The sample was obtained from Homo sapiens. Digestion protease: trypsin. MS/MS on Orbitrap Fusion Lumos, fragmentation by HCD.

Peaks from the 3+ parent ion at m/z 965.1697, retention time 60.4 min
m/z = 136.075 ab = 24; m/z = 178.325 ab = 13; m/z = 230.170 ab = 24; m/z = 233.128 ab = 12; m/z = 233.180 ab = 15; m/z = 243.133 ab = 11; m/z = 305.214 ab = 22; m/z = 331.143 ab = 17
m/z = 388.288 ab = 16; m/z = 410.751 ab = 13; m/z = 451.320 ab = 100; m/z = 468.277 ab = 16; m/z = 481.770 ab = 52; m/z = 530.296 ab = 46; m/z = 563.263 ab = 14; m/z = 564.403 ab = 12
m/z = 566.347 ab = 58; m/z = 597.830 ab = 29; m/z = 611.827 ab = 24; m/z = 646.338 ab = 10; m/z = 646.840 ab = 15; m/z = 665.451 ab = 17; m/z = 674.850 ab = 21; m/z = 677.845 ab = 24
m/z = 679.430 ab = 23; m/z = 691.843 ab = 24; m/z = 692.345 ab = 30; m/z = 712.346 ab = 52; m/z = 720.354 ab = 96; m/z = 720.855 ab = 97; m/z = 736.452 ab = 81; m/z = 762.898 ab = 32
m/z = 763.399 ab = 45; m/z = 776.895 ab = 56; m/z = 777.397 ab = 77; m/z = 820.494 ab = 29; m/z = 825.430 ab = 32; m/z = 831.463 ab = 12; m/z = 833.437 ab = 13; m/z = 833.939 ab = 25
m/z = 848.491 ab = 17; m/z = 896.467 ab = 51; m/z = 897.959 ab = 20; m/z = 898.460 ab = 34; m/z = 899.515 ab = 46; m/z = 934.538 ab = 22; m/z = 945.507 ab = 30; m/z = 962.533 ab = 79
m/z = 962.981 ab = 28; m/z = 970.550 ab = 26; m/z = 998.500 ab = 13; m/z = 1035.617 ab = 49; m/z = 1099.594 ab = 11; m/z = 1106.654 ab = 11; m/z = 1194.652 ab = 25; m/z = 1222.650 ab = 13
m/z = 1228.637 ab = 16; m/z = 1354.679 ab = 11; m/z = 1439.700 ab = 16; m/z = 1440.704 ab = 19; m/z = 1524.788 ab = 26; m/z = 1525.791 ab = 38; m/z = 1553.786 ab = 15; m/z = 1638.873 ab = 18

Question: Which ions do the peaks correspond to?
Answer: immonium Y 136.075, int(IE) 243.133, intact tag 305.214, int(C[Carbamidomethyl]GL) 331.143, y1 451.320, b7^2+ 481.770, b8^2+ 530.296, y2 566.347, b9^2+ 611.827, y3 679.430, b10^2+ 691.843, b10^2+ isotope 692.345, b11^2+ 720.354, b11^2+ isotope 720.855, y4 736.452, b12^2+ 776.895, b12^2+ isotope 777.397, a6 820.494, b6-NH3 831.463, b13^2+ 833.437, b13^2+ isotope 833.939, b6 848.491, b14^2+ 897.959, b14^2+ isotope 898.460, y5 899.515, a7 934.538, b7-NH3 945.507, b7 962.533, y6 970.550, y7 1099.594, a9 1194.652, b9 1222.650, y8 1228.637, b11 1439.700, b11 isotope 1440.704

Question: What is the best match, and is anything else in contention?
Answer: [TMTpro]-RSGSGVNPYC[Carbamidomethyl]GLIEEAYGLDK[TMTpro] 99%